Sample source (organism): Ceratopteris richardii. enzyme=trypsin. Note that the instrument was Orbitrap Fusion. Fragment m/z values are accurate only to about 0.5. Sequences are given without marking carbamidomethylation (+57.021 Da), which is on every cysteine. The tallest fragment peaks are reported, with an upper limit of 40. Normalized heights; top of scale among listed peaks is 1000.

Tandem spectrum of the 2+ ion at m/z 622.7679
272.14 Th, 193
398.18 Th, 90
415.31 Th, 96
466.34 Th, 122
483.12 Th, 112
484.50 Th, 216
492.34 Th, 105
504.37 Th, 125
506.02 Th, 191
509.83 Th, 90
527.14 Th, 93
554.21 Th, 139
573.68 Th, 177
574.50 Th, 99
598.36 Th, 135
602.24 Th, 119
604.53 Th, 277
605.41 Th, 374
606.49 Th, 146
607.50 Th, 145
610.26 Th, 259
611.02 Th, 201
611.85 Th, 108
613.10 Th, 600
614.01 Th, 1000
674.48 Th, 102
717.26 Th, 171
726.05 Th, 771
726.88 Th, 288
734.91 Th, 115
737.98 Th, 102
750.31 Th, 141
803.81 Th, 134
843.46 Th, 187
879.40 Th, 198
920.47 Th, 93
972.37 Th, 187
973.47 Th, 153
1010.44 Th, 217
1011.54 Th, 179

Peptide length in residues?
The peptide is 10 residues long.

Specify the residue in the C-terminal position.
Arginine [R].

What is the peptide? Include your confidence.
{"YAMEDMTEVR": "very high, 99%"}

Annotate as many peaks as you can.
504.37 is y4 | 750.31 is y6 | 879.40 is y7 | 1010.44 is y8 | 506.02 is y8 2+ | 610.26 is b5 | 614.01 is precursor-H2O 2+

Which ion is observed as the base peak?
The peak at m/z 614.01 comes from precursor-H2O 2+, that is, the whole peptide after loss of water.

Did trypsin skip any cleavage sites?
None.